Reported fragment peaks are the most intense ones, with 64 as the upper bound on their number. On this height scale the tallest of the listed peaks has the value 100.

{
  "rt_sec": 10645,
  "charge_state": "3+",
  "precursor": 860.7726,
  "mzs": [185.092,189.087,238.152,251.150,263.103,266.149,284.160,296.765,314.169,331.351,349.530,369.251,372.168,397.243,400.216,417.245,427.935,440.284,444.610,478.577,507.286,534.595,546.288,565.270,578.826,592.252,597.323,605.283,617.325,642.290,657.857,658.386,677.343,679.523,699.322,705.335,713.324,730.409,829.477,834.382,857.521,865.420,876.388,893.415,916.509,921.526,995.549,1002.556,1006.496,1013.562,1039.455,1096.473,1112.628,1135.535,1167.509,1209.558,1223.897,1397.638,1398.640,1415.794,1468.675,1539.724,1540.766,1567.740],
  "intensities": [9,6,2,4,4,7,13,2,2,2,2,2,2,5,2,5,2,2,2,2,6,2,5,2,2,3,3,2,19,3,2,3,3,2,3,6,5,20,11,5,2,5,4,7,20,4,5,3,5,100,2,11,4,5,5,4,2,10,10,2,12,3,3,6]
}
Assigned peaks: internal-PS (185.092); b2 (189.087); internal-HI (251.150); internal-FD (263.103); b3-H2O (284.160); internal-IAE (314.169); internal-YAH (372.168); internal-PSVI (397.243); y3-NH3 (400.216); y3 (417.245); y9 2+ (507.286); y4 (546.288); internal-PSVIAE (597.323); y5 (617.325); b12 2+ (699.322); y6 (730.409); y7 (829.477); a8 (865.420); b8 (893.415); y8 (916.509); y9-H2O (995.549); b9 (1006.496); y9 (1013.562); y10 (1112.628); b10 (1135.535); b12 (1397.638); b12 13C (1398.640); b13 (1468.675); b14 (1567.740)
Proposed sequence: TSIGYYAHIEFDAVPSVIAEIER (near certain, 99%)
Monoisotopic mass: 2579.2908 Da
Error: +2.0 ppm
Explained intensity: 73%
Protein: Small ribosomal subunit protein bS6 (rpsF, Q8KAM1)
Protein positions: 58-80
Taxon: Chlorobaculum tepidum
Order not fixed by the main ion series: T1-S2, I3-H8, F11-D12, I21-R23

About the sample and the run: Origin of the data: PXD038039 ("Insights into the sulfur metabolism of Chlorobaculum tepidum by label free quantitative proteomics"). Organism: Chlorobaculum tepidum TLS. Label-free proteomics of the green sulfur bacterium Chlorobaculum tepidum at different metabolic states: sulfur production (10 h), start (20 h) and end (40 h) of sulfur consumption after incubation. Whole cell lysates and purified extracellular sulfur globules were analysed. Conditions of this sample: material: whole cell lysate; time: 20 hours post incubation. Peptides were produced with trypsin as the protease. Precursors were fragmented using HCD.